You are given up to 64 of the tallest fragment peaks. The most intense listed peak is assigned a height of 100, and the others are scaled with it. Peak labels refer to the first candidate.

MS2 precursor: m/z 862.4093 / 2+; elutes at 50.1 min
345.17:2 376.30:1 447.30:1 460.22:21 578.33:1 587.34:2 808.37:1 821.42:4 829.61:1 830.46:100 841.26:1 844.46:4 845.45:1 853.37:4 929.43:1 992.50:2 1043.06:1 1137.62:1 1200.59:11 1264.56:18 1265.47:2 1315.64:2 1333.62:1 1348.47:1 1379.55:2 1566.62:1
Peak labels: y1 (376.30) | y2 (447.30) | y3 (578.33) | y9 (1264.56) | b1 (345.17) | b2 (460.22) | b10 (1348.47) | parent-H2O++ (853.37) | y9 M+1 (1265.47)
First choice: [+229.1629]-DN[+0.9840]STM[+15.9949]GYMMAK[+229.1629] (confidence 0.90); or [+229.1629]-DN[+0.9840]STMGYM[+15.9949]MAK[+229.1629] (confidence 0.05)
Intensity explained: 28%

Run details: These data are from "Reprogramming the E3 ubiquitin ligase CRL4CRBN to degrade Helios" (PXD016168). organism=Homo sapiens. The sample: run type: fraction series; strain: Jurkat; material: cells; health: T-cell acute lymphoblastic leukemia cell line; time: 4 hours; tmt channels: vehicle (DMSO) x3, ALV1 1 µM, ALV2 1 µM; fraction: 4. The enzyme used for digestion was trypsin. Run on Orbitrap Fusion Lumos, fragmented with CID. Fragment m/z values are accurate only to about 0.5.